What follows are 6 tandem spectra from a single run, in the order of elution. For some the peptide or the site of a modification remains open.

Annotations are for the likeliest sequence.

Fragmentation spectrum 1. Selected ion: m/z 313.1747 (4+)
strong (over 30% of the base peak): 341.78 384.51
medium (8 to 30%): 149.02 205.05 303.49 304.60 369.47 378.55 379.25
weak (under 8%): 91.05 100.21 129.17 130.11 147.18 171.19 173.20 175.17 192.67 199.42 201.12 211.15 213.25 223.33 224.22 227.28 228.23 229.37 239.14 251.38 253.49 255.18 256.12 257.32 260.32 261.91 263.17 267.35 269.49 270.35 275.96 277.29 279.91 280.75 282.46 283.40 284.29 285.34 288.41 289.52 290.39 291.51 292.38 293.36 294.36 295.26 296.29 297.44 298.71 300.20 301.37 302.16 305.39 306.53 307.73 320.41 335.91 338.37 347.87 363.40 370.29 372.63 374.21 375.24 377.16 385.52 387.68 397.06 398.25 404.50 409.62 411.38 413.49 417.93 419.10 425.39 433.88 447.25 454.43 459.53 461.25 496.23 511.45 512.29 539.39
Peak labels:
175.17 → y1 +R
341.78 → y9^3
228.23 → b2 +VQ
369.47 → b7^2
378.55 → y10-H2O^3 or y10-NH3^3
Best hit: VQRPGEASHLR
Posterior probability: 99%
Alternative assignments: none found

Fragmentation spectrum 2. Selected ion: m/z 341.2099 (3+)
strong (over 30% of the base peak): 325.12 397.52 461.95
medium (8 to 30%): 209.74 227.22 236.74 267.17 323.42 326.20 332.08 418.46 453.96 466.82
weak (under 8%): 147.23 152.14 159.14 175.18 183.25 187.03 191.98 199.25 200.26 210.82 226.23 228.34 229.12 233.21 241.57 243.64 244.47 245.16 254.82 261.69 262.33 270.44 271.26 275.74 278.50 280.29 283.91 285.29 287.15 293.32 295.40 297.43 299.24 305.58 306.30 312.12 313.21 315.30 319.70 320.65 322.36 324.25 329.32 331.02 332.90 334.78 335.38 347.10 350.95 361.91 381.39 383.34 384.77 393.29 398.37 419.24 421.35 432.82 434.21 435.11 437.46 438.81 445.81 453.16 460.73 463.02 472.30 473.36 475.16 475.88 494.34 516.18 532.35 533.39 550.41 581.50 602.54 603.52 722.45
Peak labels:
472.30 → y4
236.74 → y4^2
293.32 → y5^2 +L
361.91 → y6^2 +H
418.46 → y7^2 +I
461.95 → y8^2 +S
550.41 → b5
275.74 → b5^2
159.14 → a2
473.36 → y4 13C
Best hit: VSIHLPISR
Posterior probability: 50%
Alternative assignments: VSIHLPLSR (confidence 50%)

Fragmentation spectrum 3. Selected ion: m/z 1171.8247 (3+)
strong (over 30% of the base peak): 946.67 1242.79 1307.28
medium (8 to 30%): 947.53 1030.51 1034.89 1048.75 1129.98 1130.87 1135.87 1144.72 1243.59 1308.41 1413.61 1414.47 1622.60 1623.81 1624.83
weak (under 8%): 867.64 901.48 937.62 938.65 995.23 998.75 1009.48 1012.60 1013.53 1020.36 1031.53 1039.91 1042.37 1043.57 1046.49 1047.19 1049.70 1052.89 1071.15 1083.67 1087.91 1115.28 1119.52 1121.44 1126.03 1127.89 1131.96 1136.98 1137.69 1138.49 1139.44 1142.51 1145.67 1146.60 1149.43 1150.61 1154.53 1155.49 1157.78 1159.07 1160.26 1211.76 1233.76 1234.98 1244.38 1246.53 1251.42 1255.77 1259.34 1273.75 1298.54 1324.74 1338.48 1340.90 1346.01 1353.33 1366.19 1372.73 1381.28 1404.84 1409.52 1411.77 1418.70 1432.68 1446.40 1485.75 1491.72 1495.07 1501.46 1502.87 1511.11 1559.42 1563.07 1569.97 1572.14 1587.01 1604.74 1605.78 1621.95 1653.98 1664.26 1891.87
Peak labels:
1324.74 → y11
1891.87 → y16
946.67 → y16^2
1048.75 → y18^2 +GF
1129.98 → y19^2 +Y
1242.79 → y21^2 +PQ
1307.28 → y22^2 +E
901.48 → b7
1030.51 → b8 +E
1418.70 → b11 +PQY
1622.60 → b13 +GF
1031.53 → b8 13C
Best hit: TYDNPYFEPQYGFPPEEDEEEQGESYTPR
Posterior probability: 90%
Alternative assignments: none found

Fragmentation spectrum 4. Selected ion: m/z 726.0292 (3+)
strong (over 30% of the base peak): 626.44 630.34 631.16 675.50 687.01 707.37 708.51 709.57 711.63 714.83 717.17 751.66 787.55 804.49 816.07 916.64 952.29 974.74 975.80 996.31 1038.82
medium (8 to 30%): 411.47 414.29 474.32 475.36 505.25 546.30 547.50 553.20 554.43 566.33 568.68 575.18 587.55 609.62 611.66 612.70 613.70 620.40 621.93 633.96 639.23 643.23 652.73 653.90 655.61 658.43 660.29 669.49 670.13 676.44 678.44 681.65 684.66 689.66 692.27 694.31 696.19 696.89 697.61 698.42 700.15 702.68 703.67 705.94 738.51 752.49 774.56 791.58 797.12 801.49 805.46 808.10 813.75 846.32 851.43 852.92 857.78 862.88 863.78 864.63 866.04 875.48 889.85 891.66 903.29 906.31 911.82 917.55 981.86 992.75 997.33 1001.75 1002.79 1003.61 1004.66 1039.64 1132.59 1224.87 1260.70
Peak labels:
475.36 → y4
546.30 → y5 +A
675.50 → y6 +E
804.49 → y7 +E
587.55 → y10^2 +QQL
708.51 → y12^2 +LE
1003.61 → b9
566.33 → b10^2 +Q
630.34 → b11^2 +Q
687.01 → b12^2 +L
751.66 → b13^2 +E
816.07 → b14^2 +E
851.43 → b15^2 +A
952.29 → b17^2 +NS
1001.75 → b18^2 +V
676.44 → y6 13C
805.46 → y7 13C
Best hit: (-17.03)-QVAEVNHLEQQLEEANSVR
Posterior probability: 99%
Alternative assignments: none found

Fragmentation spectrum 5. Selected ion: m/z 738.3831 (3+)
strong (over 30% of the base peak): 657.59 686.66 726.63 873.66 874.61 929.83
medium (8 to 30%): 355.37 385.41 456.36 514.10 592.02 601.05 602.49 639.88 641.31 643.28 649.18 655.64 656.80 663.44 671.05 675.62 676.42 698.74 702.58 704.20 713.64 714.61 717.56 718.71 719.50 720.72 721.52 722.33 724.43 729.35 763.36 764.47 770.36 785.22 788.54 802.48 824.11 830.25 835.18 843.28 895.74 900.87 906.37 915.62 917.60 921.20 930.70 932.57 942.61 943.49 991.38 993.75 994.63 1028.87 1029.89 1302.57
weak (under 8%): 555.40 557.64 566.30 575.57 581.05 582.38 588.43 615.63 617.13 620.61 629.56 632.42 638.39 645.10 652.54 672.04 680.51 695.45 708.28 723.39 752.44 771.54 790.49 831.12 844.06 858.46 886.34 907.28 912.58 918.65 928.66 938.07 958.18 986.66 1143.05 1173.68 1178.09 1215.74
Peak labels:
385.41 → y3 +PLR
555.40 → y5 +GL
456.36 → y9^2
592.02 → y12^2 +PSS
620.61 → y13^2 +G
649.18 → y14^2 +G
713.64 → y15^2 +E
942.61 → y19^2
788.54 → b7
917.60 → b8 +E
1215.74 → b12
1302.57 → b13 +S
830.25 → b17^2
858.46 → b18^2 +G
638.39 → y6-H2O
918.65 → b8 13C
Best hit: ESLPTFLEGGPSSPSATGLPLR
Posterior probability: 99%
Alternative assignments: none found

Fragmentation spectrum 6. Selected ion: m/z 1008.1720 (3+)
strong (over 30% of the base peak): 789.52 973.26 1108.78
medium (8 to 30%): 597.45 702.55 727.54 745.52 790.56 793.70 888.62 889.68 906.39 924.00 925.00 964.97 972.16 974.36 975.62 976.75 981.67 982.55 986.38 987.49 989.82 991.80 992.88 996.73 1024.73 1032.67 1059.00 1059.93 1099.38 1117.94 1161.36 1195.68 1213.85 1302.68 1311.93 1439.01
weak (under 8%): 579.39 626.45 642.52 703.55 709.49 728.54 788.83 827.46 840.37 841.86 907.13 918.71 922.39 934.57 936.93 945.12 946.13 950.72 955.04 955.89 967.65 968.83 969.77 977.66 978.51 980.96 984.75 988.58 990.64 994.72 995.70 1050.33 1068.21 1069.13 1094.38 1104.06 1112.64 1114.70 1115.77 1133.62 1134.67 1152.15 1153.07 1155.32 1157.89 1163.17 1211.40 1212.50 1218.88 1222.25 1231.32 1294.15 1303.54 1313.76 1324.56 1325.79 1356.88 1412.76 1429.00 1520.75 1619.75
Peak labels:
702.55 → y6
789.52 → y7 +S
975.62 → y9 +SV
1032.67 → y10 +G
1195.68 → y11 +Y
945.12 → y18^2
1213.85 → y23^2
1311.93 → y25^2 +PV
597.45 → b6
1024.73 → b20^2
1068.21 → b21^2 +S
1117.94 → b22^2 +V
1161.36 → b23^2 +S
1439.01 → b28^2
1108.78 → b22-H2O^2
793.70 → y15^2 or b8
888.62 → y8 or b9-H2O
703.55 → y6 13C
790.56 → y7 13C
Best hit: SISLPVPVLVEDTSSSSEYGSVSPDTELK
Posterior probability: 90%
Alternative assignments: none found

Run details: Taxon: Mus musculus. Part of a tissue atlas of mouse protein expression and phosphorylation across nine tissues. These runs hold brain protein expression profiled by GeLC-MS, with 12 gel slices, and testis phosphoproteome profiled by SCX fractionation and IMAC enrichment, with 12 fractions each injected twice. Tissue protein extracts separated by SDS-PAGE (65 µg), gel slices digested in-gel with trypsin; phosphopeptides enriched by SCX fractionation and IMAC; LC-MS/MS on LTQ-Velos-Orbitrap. Conditions of this sample: run type: fraction series; material: brain; extract: whole proteome, in-gel tryptic digest; fraction: 3. Protease used: trypsin. Fragment ions were generated by CID. Fragment tolerance: 0.5 m/z.